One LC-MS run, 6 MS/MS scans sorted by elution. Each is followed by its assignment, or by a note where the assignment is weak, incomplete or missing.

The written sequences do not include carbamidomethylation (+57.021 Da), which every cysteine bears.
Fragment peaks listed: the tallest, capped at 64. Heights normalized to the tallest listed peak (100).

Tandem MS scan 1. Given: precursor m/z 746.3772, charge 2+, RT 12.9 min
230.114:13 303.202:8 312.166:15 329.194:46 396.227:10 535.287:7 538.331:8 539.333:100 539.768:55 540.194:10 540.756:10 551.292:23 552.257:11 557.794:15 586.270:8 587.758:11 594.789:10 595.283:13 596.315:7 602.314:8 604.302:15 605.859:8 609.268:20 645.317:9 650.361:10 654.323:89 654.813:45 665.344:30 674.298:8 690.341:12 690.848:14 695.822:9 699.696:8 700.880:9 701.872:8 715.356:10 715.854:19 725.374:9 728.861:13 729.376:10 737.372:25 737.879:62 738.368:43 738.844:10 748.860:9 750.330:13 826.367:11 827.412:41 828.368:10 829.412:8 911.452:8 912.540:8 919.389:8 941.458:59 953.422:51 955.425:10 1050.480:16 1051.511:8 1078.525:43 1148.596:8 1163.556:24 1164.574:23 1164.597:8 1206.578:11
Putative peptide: IATQHNCQPIPGR
Estimated confidence: 99%
Molecular formula: C62H102N22O19S
Mass error: -0.9 ppm
Explained intensity: 59%
Explained peaks:
- 230.114: TQ internal
- 312.166: y3-NH3
- 329.194: y3
- 396.227: b4-H2O
- 539.333: y5
- 539.768: y9 2+
- 551.292: b5
- 595.283: y10-NH3 2+
- 645.317: y11-H2O 2+
- 650.361: y6-NH3
- 654.323: y11 2+
- 665.344: b6
- 737.372: prec-H2O 2+
- 737.879: prec-NH3 2+
- 827.412: y7
- 941.458: y8
- 953.422: b8
- 1050.480: b9
- 1078.525: y9
- 1163.556: b10
- 1206.578: y10

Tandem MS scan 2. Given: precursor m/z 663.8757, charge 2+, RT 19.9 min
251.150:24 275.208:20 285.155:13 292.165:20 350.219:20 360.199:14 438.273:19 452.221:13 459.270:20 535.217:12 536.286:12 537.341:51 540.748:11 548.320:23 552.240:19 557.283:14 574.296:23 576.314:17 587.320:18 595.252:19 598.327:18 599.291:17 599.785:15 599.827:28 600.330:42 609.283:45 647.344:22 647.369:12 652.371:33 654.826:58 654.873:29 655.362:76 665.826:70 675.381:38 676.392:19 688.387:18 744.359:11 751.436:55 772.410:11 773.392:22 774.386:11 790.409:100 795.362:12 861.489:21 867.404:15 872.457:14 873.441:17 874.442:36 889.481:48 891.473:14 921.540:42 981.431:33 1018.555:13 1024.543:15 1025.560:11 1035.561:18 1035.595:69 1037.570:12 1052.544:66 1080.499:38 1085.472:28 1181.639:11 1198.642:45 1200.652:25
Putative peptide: KYNGLVDVYKK
Estimated confidence: 99%
Molecular formula: C62H99N15O17
Mass error: +1.9 ppm
Explained intensity: 51%
Source protein: ADP/ATP translocase (EDS130_LOCUS9690, A0A813ZHV1)
Explained peaks:
- 275.208: y2
- 285.155: NGL internal
- 292.165: b2
- 438.273: y3
- 537.341: y4
- 548.320: a5
- 576.314: b5
- 599.827: y10 2+
- 652.371: y5
- 654.873: prec-H2O 2+
- 655.362: prec-NH3 2+
- 675.381: b6
- 751.436: y6
- 772.410: b7-H2O
- 773.392: b7-NH3
- 790.409: b7
- 861.489: a8
- 872.457: b8-NH3
- 889.481: b8
- 921.540: y8
- 1018.555: y9-NH3
- 1024.543: a9
- 1035.595: y9
- 1052.544: b9
- 1198.642: y10

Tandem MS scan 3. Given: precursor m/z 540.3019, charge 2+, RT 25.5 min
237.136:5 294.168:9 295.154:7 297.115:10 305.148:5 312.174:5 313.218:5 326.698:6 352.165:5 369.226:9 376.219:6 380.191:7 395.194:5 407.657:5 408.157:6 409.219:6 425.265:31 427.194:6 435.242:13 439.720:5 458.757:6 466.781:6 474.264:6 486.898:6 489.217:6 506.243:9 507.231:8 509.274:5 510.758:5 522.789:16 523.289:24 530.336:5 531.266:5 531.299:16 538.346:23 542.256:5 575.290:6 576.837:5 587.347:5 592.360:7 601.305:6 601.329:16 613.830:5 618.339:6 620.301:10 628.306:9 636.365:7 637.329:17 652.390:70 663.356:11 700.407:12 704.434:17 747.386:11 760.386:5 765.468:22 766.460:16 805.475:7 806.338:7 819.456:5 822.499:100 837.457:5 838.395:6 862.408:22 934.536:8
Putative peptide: EQGLNIIHR
Estimated confidence: 99%
Molecular formula: C46H78N16O14
Mass error: +0.8 ppm
Explained intensity: 45%
Explained peaks:
- 294.168: y2-H2O
- 295.154: y2-NH3
- 297.115: b3-H2O
- 312.174: y2
- 326.698: y5 2+
- 425.265: y3
- 531.299: prec-H2O 2+
- 538.346: y4
- 542.256: b5
- 637.329: b6-H2O
- 652.390: y5
- 765.468: y6
- 805.475: y7-NH3
- 822.499: y7

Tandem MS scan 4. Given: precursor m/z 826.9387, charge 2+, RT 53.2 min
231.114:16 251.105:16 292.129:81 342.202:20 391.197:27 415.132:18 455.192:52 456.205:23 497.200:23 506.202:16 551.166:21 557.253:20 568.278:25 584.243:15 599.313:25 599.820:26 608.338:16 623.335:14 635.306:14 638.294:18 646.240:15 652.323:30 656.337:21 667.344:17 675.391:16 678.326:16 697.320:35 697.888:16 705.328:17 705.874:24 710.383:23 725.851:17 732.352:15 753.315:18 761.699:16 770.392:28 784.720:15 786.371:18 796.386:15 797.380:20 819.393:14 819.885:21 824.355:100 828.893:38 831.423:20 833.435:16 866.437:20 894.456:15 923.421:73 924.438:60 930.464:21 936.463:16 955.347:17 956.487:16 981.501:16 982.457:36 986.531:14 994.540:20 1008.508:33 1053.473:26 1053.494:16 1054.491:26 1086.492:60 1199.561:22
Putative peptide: IEVNPNYIHDLTPK
Estimated confidence: 90%
Molecular formula: C75H117N19O23
Mass error: +3.6 ppm
Explained intensity: 12%
Explained peaks:
- 342.202: b3
- 599.313: y10 2+
- 599.820: y10 2+ 13C
- 656.337: y11 2+
- 667.344: b6
- 705.874: y12 2+
- 710.383: y6
- 770.392: y13 2+
- 986.531: y8

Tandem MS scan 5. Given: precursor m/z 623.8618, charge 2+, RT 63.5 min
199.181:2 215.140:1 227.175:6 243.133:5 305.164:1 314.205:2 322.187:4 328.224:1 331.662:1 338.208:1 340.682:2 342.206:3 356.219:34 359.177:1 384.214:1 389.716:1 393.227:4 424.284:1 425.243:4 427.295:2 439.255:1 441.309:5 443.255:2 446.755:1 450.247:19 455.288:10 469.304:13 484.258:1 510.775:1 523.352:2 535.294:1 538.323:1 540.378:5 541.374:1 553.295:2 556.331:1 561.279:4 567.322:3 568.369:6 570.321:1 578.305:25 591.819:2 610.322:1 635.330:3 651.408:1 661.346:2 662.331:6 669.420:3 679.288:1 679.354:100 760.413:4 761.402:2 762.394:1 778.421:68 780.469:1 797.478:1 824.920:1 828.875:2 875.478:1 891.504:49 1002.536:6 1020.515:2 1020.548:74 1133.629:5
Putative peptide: LIELVTQGAFR
Estimated confidence: 65%
Alternatives: IIELVTQGAFR 30%
These differ only by I and L, which have the same mass.
Explained peaks for the first candidate:
- 199.181: a2
- 215.140: IE-CO internal
- 227.175: b2
- 243.133: IE internal
- 305.164: y2-NH3
- 314.205: LVT internal
- 322.187: y2
- 328.224: a3
- 331.662: y6-NH3 2+
- 338.208: b3-H2O
- 342.206: ELV internal
- 356.219: b3
- 389.716: y7 2+
- 393.227: y3
- 441.309: a4
- 450.247: y4
- 455.288: IELV internal
- 469.304: b4
- 510.775: y9 2+
- 540.378: a5
- 561.279: y5-NH3
- 567.322: y10 2+
- 568.369: b5
- 578.305: y5
- 651.408: b6-H2O
- 661.346: y6-H2O
- 662.331: y6-NH3
- 669.420: b6
- 679.354: y6
- 760.413: y7-H2O
- 761.402: y7-NH3
- 778.421: y7
- 797.478: b7
- 891.504: y8
- 1002.536: y9-H2O
- 1020.548: y9
- 1133.629: y10

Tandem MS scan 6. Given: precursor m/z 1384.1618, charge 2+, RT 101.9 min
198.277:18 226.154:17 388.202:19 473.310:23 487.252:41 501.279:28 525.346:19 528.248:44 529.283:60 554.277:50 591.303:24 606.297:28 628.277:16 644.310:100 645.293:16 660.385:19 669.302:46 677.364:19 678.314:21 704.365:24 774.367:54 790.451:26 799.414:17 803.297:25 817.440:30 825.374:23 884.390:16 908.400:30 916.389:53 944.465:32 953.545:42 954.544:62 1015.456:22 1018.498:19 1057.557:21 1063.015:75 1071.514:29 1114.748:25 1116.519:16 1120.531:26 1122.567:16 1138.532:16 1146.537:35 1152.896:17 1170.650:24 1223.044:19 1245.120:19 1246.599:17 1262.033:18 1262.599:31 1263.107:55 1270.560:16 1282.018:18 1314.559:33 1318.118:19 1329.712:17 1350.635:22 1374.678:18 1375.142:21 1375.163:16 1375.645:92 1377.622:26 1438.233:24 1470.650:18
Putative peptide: IMANVDPTQTGFVTFESFLDFMTR
Estimated confidence: 90%
Molecular formula: C125H187N29O38S2
Mass error: +2.1 ppm
Explained intensity: 23%
Explained peaks:
- 529.283: b5
- 554.277: y4
- 644.310: b6
- 669.302: y5
- 825.374: b8-NH3
- 1071.514: b10
- 1374.678: b13
- 1375.163: prec-H2O 2+
- 1375.645: prec-NH3 2+

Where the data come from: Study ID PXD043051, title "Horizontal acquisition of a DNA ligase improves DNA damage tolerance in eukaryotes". Sample organism: Adineta vaga. Experimental condition: material: whole animal soluble protein extract. Proteins were cut into peptides with trypsin. MS/MS acquired on timsTOF Pro.